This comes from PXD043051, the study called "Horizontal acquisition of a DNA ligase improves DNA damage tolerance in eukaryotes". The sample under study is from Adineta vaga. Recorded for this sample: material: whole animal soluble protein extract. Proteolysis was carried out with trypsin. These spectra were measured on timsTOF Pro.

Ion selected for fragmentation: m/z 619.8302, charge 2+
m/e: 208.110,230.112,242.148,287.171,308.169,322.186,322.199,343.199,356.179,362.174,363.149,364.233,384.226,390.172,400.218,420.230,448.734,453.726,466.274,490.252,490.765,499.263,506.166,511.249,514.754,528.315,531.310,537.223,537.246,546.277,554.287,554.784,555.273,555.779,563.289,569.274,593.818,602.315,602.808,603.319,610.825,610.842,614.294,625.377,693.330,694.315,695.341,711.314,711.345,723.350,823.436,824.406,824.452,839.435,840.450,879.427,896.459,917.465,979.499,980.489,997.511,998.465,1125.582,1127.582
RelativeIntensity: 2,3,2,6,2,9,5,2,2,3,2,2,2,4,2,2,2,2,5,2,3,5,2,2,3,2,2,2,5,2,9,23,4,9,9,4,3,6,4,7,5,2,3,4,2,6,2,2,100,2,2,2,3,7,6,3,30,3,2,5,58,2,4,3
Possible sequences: {"LQTGKPYEFR": 0.99}
Modifications: none
Molecular formula: C57H87N15O16
Mass error: +0.3 ppm
Intensity explained: 74%
Cleavages seen: 7 of 9
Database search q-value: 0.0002
Measured neutral mass: 1237.646 Da
Specificity: one end was not made by the enzyme
Order not shown by the fragments: Y7-E8, F9-R10
Peak identities:
ion	m/z
y2	322.186
y4	614.294
y5	711.345
y5 2+	356.179
y6	839.435
y6 2+	420.230
y7	896.459
y7 2+	448.734
y8	997.511
y8 2+	499.263
y9	1125.582
y9 2+	563.289
b2	242.148
b3	343.199
b4	400.218
b5	528.315
b6	625.377
b8	917.465
y5-H2O	693.330
y5-NH3	694.315
y7-NH3	879.427
y8-H2O	979.499
y8-NH3	980.489
y8-H2O 2+	490.252
y9-H2O 2+	554.287
y9-NH3 2+	554.784
precursor-H2O 2+	610.825
int. QT	230.112
int. TGK	287.171
int. TGKP	384.226